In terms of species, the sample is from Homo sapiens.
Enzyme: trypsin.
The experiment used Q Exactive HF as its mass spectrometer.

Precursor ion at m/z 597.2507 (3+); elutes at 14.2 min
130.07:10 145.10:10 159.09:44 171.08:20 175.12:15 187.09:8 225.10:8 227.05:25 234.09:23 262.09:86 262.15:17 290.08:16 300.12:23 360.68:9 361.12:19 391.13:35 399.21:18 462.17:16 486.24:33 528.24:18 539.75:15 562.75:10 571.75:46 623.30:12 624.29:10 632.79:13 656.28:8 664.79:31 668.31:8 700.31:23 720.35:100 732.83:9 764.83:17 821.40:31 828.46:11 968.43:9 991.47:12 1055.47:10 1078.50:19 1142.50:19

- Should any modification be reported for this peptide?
  Yes, carbamidomethylation on C2, deamidation on Q3 and oxidation on M8.

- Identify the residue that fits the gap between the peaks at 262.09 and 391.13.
  They sit 129.04 apart, and that matches glutamine (Q) with deamidation (residue mass 129.04).

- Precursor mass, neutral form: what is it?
  Taking the proton mass 1.00728 off the m/z and then multiplying by 3 gives 1788.730 Da.

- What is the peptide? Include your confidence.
  TC(cam)Q(deam)AWSSM(ox)TPHSHSR
Certainty: 99%
Lower-ranked matches: nothing close

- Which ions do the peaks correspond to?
  y6: 720.35
b2: 262.09
y10(2+): 571.75
Imm-W: 159.09
b3: 391.13
y4: 486.24
y11(2+): 664.79
y7: 821.40
a2: 234.09
y12(2+): 700.31
y10: 1142.50
int. C(cam)Q(deam)A: 361.12
y10-64: 1078.50
y3: 399.21
y9(2+): 528.24
y2: 262.15
y13(2+): 764.83
int. C(cam)Q(deam): 290.08
b4: 462.17
y1: 175.12
y10-64(2+): 539.75
y11-64(2+): 632.79
y9-64: 991.47
y5: 623.30
y10-18(2+): 562.75
y9: 1055.47
y6(2+): 360.68
y13-64(2+): 732.83
y8: 968.43
y12-64(2+): 668.31
int. HS: 225.10
y11-17(2+): 656.28

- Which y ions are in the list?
  y1, y2, y3, y4, y5, y6, y7, y8, y9, y10, y11, y12 and y13.

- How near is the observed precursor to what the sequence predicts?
  With a calculated m/z of 597.2509, the error comes to -0.3 ppm.